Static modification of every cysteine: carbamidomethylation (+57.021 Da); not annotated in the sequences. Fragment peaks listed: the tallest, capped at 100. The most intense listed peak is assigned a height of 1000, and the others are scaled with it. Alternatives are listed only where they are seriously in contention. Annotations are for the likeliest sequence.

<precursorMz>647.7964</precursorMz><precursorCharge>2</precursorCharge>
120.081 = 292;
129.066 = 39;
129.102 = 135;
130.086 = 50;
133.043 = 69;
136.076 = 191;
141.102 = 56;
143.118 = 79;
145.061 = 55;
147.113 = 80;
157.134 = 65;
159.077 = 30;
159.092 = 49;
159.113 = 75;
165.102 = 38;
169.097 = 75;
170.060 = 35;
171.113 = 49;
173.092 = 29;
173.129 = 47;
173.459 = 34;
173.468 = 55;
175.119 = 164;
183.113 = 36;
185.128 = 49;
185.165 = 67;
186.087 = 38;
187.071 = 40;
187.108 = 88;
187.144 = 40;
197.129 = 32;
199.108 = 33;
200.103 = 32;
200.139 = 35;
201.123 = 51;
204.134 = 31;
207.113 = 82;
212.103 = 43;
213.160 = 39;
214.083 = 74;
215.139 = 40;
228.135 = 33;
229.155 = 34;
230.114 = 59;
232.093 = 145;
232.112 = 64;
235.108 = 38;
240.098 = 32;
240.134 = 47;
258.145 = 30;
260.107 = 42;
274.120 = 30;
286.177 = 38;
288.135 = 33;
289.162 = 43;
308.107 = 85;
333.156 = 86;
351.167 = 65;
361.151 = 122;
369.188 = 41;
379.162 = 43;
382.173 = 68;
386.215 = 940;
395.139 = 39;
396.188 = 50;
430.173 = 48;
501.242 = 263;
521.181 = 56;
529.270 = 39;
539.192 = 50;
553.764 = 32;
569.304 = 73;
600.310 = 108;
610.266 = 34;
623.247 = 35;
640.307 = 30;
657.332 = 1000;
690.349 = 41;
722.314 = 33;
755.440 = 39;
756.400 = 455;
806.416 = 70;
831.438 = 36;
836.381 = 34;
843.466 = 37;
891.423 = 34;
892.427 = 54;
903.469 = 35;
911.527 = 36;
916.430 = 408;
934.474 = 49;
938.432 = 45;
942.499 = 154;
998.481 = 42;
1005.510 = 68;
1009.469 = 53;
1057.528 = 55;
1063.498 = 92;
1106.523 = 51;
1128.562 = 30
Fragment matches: 120.081 Imm-F, 133.043 Imm-C(cam), 145.061 b2, 175.119 y1, 207.113 int(SF-CO), 212.103 int(PN), 214.083 b3-H2O, 232.093 b3, 232.112 int(CV-CO), 235.108 int(SF), 260.107 int(CV), 289.162 y2, 308.107 int(FC), 351.167 a4, 361.151 b4-H2O, 369.188 y3-NH3, 379.162 b4, 386.215 y3, 395.139 int(SFC), 501.242 y4, 521.181 b5-H2O, 539.192 b5, 600.310 y5, 640.307 y6-NH3, 657.332 y6, 756.400 y7, 916.430 y8, 1063.498 y9
Putative peptide: SGSFCVGVDPNR
Certainty: confident, 99%
Close rivals: none in contention
Matched intensity: 57%

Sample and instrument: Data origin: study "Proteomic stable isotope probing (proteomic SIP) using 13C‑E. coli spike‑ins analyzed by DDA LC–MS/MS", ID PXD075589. Sample conditions: organism: mouse gut microbiome with Escherichia coli spike-in; material: feces peptides spiked with E. coli peptides; treatment: 13C-labeled E. coli peptide spike-in; dose: 2 atom% 13C. The digesting enzyme was trypsin. Spectra from Orbitrap Fusion, fragmentation method HCD.